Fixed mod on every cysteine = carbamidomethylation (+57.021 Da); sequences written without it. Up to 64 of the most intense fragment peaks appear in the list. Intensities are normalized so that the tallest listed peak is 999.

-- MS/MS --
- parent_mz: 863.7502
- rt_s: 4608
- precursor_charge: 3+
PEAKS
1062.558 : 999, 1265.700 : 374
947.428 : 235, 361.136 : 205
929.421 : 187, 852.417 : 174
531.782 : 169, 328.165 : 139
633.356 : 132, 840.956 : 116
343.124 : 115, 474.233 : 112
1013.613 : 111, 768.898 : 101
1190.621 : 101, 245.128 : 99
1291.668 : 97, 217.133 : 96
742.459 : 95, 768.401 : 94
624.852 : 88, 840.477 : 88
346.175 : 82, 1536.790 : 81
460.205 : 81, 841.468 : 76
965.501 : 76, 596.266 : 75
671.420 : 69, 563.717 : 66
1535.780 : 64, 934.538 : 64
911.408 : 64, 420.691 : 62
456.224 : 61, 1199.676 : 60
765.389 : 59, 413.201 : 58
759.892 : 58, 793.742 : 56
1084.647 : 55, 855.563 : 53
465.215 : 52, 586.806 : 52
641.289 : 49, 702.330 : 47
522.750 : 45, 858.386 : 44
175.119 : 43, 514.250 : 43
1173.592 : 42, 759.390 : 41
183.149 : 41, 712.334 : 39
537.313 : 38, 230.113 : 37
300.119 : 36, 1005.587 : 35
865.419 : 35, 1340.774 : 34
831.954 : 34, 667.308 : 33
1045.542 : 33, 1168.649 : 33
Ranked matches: {"(+43.01)-M(+15.99)SEITTSSSAPFTQPLSSNEIFR": "highly likely"}
PTMs: carbamylation on the N-terminus and oxidation on M1 | Molecular formula: C110H173N29O41S | Calculated monoisotopic mass: 2588.2064 Da | Precursor error: +8.6 ppm | Explained intensity: 45% | Backbone bonds with an ion: 8 of 22 | Protein: DNA-directed RNA polymerase III subunit RPC3 (POLR3C, Q9BUI4) | Position in protein: 273-295 | Protein's organism: Homo sapiens | Order not shown by the fragments: M1-A10, P11-F12, S18-F22
Annotated peaks: y9 1062.558, y7 852.417, y9++ 531.782, internal PFT-H2O 328.165, b3-CH4SO 343.124, internal PFTQ 474.233, y13++ 13C 768.898, y10 1190.621, y11 1291.668, y13++ 768.401, internal PFT 346.175, y13 13C 1536.790, y8 965.501, y13 1535.780, y6 765.389, y13-NH3++ 759.892, y10-H2O++ 586.806, y1 175.119, y10-NH3 1173.592, y13-H2O++ 759.390, y9-NH3 1045.542

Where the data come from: Sample organism: Homo sapiens. Experimental condition: strain: NB4; material: cells; medium: RPMI-1640; method: label-free nanoLC-MS/MS, Q Exactive, Top10 HCD. Proteins were cut into peptides with trypsin. Acquired with HCD fragmentation.